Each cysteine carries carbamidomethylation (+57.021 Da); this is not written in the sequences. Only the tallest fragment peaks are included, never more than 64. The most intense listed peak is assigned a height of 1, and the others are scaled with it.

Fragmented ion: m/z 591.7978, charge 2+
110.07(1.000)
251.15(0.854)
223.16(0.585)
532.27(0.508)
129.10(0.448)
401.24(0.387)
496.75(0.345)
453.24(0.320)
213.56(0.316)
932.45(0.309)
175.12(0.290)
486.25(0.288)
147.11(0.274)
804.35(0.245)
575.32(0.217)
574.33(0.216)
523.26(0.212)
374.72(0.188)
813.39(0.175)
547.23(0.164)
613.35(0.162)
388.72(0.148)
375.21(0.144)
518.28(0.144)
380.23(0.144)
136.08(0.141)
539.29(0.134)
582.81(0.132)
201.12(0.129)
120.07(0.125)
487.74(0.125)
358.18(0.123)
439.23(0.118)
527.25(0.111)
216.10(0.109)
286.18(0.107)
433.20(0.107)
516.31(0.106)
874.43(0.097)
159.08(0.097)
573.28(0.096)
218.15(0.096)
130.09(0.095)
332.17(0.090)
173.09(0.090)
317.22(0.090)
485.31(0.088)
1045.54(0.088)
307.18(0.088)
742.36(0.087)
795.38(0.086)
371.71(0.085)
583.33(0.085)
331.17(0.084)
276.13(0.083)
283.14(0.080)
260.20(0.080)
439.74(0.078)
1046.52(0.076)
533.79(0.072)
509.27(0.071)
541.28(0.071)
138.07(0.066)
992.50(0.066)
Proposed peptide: HLKPHYESAT
ID confidence: almost certain, 99%
Modified residues: none; Precursor mass error: -1.6 ppm; Source protein: FinTRIM family, member 82 (ftr82, Q08CC1); Residues: 125-134; Organism: Danio rerio; Measured neutral mass: 1181.581 Da; Termini: one end was not made by the enzyme; Residues the ladder does not order: P4-H5
Ions assigned:
110.07(1.000) <immonium H>
251.15(0.854) <b2>
223.16(0.585) <a2>
532.27(0.508) <b9(2+)>
129.10(0.448) <none>
401.24(0.387) <none>
496.75(0.345) <b8(2+)>
453.24(0.320) <b7(2+)>
213.56(0.316) <none>
932.45(0.309) <y8>
175.12(0.290) <none>
486.25(0.288) <none>
147.11(0.274) <none>
804.35(0.245) <y7>
575.32(0.217) <none>
574.33(0.216) <none>
523.26(0.212) <none>
374.72(0.188) <none>
813.39(0.175) <none>
547.23(0.164) <none>
613.35(0.162) <b5>
388.72(0.148) <b6(2+)>
375.21(0.144) <none>
518.28(0.144) <none>
380.23(0.144) <none>
136.08(0.141) <immonium Y>
539.29(0.134) <none>
582.81(0.132) <none>
201.12(0.129) <none>
120.07(0.125) <y1>
487.74(0.125) <b8-H2O(2+)>
358.18(0.123) <none>
439.23(0.118) <none>
527.25(0.111) <none>
216.10(0.109) <none>
286.18(0.107) <none>
433.20(0.107) <none>
516.31(0.106) <none>
874.43(0.097) <none>
159.08(0.097) <internal SA>
573.28(0.096) <none>
218.15(0.096) <none>
130.09(0.095) <none>
332.17(0.090) <none>
173.09(0.090) <y2-H2O>
317.22(0.090) <none>
485.31(0.088) <none>
1045.54(0.088) <y9>
307.18(0.088) <b5(2+)>
742.36(0.087) <none>
795.38(0.086) <none>
371.71(0.085) <none>
583.33(0.085) <none>
331.17(0.084) <none>
276.13(0.083) <none>
283.14(0.080) <none>
260.20(0.080) <none>
439.74(0.078) <none>
1046.52(0.076) <b9-NH3>
533.79(0.072) <none>
509.27(0.071) <none>
541.28(0.071) <none>
138.07(0.066) <none>
992.50(0.066) <b8>

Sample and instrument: Origin (species): Danio rerio. Recorded for this sample: material: gastrointestinal tract. The proteins were cleaved with trypsin. Mass spectrometer: Q Exactive HF. Fragmentation method: HCD.